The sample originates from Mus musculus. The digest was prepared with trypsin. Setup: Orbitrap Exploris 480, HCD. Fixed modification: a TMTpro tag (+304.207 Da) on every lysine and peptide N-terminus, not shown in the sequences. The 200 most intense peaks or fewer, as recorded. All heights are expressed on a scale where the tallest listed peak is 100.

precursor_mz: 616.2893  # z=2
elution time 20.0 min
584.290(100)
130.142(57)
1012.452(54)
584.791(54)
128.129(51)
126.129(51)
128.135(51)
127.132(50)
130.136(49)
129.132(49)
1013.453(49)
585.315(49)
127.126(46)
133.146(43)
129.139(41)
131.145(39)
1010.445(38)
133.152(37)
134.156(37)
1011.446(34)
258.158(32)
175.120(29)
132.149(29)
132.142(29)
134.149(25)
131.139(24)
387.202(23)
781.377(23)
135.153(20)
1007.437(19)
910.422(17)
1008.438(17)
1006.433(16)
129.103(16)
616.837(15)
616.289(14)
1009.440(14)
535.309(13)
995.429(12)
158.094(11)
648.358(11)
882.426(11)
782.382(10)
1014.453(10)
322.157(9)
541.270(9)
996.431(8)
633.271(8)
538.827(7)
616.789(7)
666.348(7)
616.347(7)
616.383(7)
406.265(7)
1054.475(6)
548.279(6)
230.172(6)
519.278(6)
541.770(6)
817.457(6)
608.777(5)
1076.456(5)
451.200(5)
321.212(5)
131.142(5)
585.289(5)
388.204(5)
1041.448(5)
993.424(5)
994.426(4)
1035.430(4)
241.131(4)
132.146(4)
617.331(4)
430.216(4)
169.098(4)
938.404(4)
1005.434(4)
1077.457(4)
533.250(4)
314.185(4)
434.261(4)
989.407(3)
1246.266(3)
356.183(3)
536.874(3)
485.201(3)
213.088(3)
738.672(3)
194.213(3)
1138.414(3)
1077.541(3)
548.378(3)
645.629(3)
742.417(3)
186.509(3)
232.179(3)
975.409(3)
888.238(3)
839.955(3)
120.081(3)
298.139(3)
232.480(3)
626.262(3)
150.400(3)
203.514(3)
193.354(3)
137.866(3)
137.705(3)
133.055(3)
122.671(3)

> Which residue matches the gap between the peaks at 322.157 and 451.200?
Spacing 129.043 -> glutamate (E), residue mass 129.043.

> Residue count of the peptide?
A total of 7 residues.

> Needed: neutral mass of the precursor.
1230.564 Da = 2 × (m/z − 1.00728).

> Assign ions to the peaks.
* 175.120 = y1
* 322.157 = y2
* 451.200 = y3
* 406.265 = b1
* 535.309 = b2
* 666.348 = b3
* 781.377 = b4
* 910.422 = b5
* 158.094 = y1-NH3
* 258.158 = y2-CH4SO
* 387.202 = y3-CH4SO
* 633.271 = y5-CH4SO
* 882.426 = a5
* 584.290 = p-CH4SO++
* 616.289 = p++
* 126.129 = tag reporter
* 127.126 = tag reporter
* 127.132 = tag reporter
* 128.129 = tag reporter
* 128.135 = tag reporter
* 129.132 = tag reporter
* 129.139 = tag reporter
* 130.136 = tag reporter
* 130.142 = tag reporter
* 131.139 = tag reporter
* 131.142 = tag reporter
* 131.145 = tag reporter
* 132.142 = tag reporter
* 132.146 = tag reporter
* 132.149 = tag reporter
* 133.146 = tag reporter
* 133.152 = tag reporter
* 134.149 = tag reporter
* 134.156 = tag reporter
* 135.153 = tag reporter
* 388.204 = y3-CH4SO M+1
* 584.791 = p-CH4SO++ M+1
* 585.289 = p-CH4SO++ M+2
* 616.789 = p++ M+1
* 782.382 = b4 M+1

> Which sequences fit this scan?
TEMDEM[Oxidation]R
Probability: 98%
Other possibilities: none in contention